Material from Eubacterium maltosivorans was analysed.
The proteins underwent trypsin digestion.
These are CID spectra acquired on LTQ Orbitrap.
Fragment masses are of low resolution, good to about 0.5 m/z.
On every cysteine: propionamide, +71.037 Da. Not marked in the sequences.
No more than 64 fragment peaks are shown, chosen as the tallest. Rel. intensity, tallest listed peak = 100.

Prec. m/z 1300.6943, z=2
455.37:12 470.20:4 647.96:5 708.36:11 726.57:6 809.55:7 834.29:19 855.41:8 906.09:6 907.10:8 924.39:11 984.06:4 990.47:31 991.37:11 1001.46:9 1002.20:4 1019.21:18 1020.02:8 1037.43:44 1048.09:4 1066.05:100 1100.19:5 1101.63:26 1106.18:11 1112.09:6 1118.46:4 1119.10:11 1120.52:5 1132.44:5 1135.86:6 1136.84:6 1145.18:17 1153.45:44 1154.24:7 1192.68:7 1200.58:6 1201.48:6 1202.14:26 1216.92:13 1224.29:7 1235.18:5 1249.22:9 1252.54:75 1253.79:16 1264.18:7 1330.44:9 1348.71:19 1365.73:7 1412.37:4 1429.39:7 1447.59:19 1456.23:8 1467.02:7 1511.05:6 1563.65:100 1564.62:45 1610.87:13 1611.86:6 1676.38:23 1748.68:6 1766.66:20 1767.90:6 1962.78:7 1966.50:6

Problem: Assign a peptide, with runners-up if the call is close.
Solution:
1. VVISAPAGNDLPTIVYGVNEETLTK | 99%

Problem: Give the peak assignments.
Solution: 470.20 is b5, 809.55 is b9, 834.29 is y7, 924.39 is b10, 990.47 is y9, 991.37 is y9 13C, 1019.21 is b11-H2O, 1020.02 is b11-H2O 13C, 1037.43 is b11, 1066.05 is y20^2, 1101.63 is y21^2, 1145.18 is y22^2, 1153.45 is y10, 1192.68 is y23-H2O^2, 1252.54 is y11, 1330.44 is b14-H2O, 1348.71 is b14, 1365.73 is y12, 1447.59 is b15, 1563.65 is y14, 1564.62 is y14 13C, 1610.87 is b16, 1611.86 is b16 13C, 1748.68 is b18-H2O, 1766.66 is b18, 1962.78 is y18